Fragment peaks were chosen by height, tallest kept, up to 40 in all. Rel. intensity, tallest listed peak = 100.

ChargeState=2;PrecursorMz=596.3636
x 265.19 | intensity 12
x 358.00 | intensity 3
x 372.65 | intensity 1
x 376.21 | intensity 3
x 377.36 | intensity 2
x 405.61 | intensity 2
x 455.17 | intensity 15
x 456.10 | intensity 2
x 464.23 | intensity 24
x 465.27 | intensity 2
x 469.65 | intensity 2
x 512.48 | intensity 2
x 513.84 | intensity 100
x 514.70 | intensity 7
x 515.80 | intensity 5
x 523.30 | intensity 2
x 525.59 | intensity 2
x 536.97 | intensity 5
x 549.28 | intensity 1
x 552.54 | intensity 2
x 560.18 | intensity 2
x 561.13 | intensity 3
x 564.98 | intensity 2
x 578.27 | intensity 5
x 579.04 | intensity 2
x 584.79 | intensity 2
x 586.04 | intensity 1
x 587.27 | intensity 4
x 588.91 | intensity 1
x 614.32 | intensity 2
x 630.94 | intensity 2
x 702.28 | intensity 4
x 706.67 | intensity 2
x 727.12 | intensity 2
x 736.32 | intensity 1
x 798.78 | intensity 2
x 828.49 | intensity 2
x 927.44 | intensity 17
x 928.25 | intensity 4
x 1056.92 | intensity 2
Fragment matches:
* 265.19 = y2
* 578.27 = y5
* 587.27 = precursor-H2O++
* 927.44 = b7
* 928.25 = b7 iso1
Likeliest peptide: [+229.1629]-LGDVLTVVF
Chance of being right: 99%
Molecular formula: C54[13C]4H95N10[15N]O15; Precursor mass error: +1.1 ppm; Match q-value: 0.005; From protein: Outer membrane protein (PAPYR_5865, A0ABQ8UGU1); Position in protein: 2042-2050; Precursor neutral mass: 1190.713 Da; Specificity: one end was not made by the enzyme

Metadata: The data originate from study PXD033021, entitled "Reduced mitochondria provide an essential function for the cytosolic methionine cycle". The sample analysed here came from Paratrimastix pyriformis. Sample conditions: material: cells; tmt channels: differential centrifugation subcellular fractions (LOPIT). Enzymatic digestion was performed using trypsin. Instrument used: Orbitrap Fusion. Fragmentation used: CID. The fragment scans are low resolution (about ±0.5 m/z).